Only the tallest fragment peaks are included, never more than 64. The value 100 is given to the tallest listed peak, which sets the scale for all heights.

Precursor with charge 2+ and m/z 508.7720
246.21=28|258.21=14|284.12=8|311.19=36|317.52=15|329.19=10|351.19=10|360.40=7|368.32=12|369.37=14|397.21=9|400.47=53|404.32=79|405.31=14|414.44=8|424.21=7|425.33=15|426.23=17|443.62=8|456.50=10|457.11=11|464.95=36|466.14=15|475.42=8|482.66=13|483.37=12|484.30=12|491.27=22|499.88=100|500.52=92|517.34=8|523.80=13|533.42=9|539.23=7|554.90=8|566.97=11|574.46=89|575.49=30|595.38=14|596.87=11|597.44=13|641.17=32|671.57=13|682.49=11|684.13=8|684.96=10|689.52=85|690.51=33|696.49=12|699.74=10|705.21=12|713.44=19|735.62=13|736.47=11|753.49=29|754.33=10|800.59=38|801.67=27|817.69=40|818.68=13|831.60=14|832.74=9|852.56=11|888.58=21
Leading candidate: QAQDGISAVK - 0.99
Modified residues: none
Elemental formula: C42H73N13O16
Theoretical neutral mass: 1015.5298 Da
Precursor mass error: -0.4 ppm
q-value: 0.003
Measured neutral mass: 1015.529 Da
Order not shown by the fragments: S7-A8, V9-K10
Peak assignments:
y2	246.21
y4	404.32
y5	517.34
y6	574.46
y7	689.52
y8	817.69
y9	888.58
b3-NH3	311.19
b4-H2O	425.33
b4-NH3	426.23
b5-NH3	483.37
b6-H2O	595.38
b7-H2O	682.49
b8-H2O	753.49
b9-H2O	852.56
precursor-H2O++	499.88
y4 M+1	405.31
y6 M+1	575.49
y7 M+1	690.51
b8-H2O M+1	754.33
y8 M+1	818.68

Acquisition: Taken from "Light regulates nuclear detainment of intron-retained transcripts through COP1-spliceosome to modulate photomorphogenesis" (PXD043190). Sample from Arabidopsis thaliana. Sample conditions: genotype: DCS4 overexpression (Flag tag); treatment: immunoprecipitation bait DCS4 (Flag tag). The peptides result from digestion with trypsin. Spectra from Orbitrap Fusion, fragmentation method HCD. Expect fragment mass errors of up to 0.5 m/z.